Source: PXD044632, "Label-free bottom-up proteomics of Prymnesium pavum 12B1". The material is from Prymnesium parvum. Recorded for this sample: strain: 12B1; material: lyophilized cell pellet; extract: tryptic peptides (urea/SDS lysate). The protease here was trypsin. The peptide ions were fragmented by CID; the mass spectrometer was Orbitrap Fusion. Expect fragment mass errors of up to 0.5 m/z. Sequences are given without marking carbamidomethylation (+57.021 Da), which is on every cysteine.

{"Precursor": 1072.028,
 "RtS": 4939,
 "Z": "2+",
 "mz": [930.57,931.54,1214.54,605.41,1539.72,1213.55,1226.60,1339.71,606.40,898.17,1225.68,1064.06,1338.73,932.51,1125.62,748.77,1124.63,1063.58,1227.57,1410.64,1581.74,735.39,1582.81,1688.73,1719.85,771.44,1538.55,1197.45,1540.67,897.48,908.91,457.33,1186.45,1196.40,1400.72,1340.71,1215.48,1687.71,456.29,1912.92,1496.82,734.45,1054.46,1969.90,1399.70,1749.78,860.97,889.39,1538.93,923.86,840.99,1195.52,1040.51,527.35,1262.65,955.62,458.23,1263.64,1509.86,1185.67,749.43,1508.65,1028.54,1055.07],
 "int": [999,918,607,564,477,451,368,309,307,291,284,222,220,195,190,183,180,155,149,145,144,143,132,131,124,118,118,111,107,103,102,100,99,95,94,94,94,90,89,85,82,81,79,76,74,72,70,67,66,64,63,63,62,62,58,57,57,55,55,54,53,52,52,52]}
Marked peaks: y5 605.41 | y6 734.45 | y8 930.57 | y10 1124.63 | y11 1225.68 | y12 1338.73 | y17^2 897.48 | y19^2 1028.54 | b12 1213.55 | b15 1538.93 | b12-18 1195.52 | a12 1185.67
Peptide: SFDNGNGIITGHPVEPLYGR
Conf.: 0.90
Not ruled out: none close
Calculated monoisotopic mass: 2142.0494 Da | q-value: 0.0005 | Protein's organism: Prymnesium parvum | Observed mass: 2142.041 Da | Order not fixed by the main ion series: F2-D3, N4-I8, G11-H12, P13-V14, P16-R20